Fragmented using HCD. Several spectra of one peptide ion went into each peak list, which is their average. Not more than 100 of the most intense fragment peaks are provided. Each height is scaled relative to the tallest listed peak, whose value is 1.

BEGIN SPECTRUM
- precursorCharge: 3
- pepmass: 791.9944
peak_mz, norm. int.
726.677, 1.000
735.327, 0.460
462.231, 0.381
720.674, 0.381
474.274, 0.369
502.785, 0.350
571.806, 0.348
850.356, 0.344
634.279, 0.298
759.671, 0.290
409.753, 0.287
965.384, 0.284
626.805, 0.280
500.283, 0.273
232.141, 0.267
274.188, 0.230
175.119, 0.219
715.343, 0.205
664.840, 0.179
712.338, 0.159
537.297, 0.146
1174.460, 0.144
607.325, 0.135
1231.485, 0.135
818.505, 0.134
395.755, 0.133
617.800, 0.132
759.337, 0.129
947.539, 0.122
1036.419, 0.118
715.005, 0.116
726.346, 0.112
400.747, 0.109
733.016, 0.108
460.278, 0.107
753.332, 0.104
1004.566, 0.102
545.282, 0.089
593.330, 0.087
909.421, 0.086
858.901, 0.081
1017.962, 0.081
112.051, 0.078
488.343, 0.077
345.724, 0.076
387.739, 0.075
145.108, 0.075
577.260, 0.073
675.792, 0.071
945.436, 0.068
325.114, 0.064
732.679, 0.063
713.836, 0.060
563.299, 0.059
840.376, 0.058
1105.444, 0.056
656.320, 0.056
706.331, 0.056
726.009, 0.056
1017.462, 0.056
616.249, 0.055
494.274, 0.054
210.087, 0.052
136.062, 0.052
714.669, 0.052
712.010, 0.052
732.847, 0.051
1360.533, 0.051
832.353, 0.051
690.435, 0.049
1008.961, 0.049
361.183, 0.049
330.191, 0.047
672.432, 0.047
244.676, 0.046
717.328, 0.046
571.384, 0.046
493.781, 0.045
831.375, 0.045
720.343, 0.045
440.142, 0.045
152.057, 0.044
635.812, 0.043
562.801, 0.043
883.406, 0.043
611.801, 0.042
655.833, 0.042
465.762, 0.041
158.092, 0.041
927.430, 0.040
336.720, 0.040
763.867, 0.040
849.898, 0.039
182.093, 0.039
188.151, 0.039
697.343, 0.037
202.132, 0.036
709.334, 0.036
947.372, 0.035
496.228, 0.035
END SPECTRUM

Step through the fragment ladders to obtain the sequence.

A neutral mass of 2372.961 Da follows from the precursor at m/z 791.9944 with charge 3+.

y series, reading in from the C-terminus, initial value water plus a proton (19.018):
y1 175.119: +156.101 = R
y2 232.141: +57.022 = G
y3 361.183: +129.042 = E
y4 462.231: +101.048 = T
y5 577.260: +115.029 = D
y6 634.279: +57.019 = G
y7 735.327: +101.048 = T
y8 850.356: +115.029 = D
y9 965.384: +115.028 = D
y10 1036.419: +71.035 = A
From the last y ion to the whole peptide (MH+): 1337.55 = residues not identified by this step

From the N-terminus, the b series, with one proton (1.007) as its origin:
b2 488.343: +487.336 = a mass that would fit A + K(+144.10), after taking off the terminal +144.10
b4 690.435: +202.092 = a mass that would fit A + M, or C + V, or T + T
b5 818.505: +128.070 = Q
b6 947.539: +129.034 = E
b7 1004.566: +57.027 = G

The complement of y 1036.419 lies 333.99 from b 1004.566: residues not identified by this step

Together the steps give (487.336 Da)(202.092 Da)QEG(333.99 Da)ADDTGDTEGR, with each open stretch written as its mass.

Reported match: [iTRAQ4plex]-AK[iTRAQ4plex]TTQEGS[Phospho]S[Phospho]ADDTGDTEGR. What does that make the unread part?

[iTRAQ4plex]-AK[iTRAQ4plex] accounts for the 487.336 gap (calc. 487.336).
TT accounts for the 202.092 gap (calc. 202.095).
S[Phospho]S[Phospho] accounts for the 333.99 gap (calc. 333.997).
Whole peptide: calculated 2372.961 Da, measured 2372.961.

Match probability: 99%
Fragment annotation: intact tag (145.108), y1-NH3 (158.092), y1 (175.119), a1 (188.151), y2 (232.141), b2^2 (244.676), b4-H2O^2 (336.720), b4^2 (345.724), y3 (361.183), b5-H2O^2 (400.747), b5^2 (409.753), y4 (462.231), b6-NH3^2 (465.762), b6^2 (474.274), b2 (488.343), b7-H2O^2 (493.781), b7-NH3^2 (494.274), b7^2 (502.785), b8-H3PO4^2 (537.297), b3-H2O (571.384), y5 (577.260), y6 (634.279), b10-H3PO4^2 (656.320), b4-H2O (672.432), b4 (690.435), y7 (735.327), parent-H3PO4^3 (759.337), parent-H3PO4^3 iso1 (759.671), b5 (818.505), y8 (850.356), y9-H2O (947.372), b6 (947.539), y9 (965.384), b7 (1004.566), y10 (1036.419), y11-H3PO4 (1105.444)